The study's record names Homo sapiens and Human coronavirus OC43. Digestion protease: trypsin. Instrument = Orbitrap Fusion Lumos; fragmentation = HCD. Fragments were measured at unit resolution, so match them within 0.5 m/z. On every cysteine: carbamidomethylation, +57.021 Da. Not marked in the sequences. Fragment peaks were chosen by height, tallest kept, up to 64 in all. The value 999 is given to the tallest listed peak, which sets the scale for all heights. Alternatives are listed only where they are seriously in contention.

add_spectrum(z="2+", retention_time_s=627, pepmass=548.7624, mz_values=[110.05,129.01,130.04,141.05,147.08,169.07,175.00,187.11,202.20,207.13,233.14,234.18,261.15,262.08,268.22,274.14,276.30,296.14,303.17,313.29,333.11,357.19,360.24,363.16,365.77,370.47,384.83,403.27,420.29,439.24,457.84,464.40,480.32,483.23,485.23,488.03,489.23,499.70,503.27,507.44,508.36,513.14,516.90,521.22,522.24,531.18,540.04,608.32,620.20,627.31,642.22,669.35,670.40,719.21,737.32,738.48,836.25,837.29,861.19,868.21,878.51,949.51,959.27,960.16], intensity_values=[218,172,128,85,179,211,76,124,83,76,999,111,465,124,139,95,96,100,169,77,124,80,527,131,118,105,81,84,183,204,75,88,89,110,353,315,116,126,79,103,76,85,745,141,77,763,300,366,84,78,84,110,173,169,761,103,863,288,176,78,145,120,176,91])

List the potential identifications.
M(+15.99)LVESGTTDK
Chance of being right: 99%

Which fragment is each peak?
y1 = 147.08, y2 = 262.08, y3 = 363.16, y5 = 521.22, y6 = 608.32, y7 = 737.32, y8 = 836.25, y9 = 949.51, b2 = 261.15, b3 = 360.24, b4 = 489.23, y1-H2O = 129.01, y5-H2O = 503.27, a2 = 233.14, parent-H2O 2+ = 540.04, y7 iso1 = 738.48, y8 iso1 = 837.29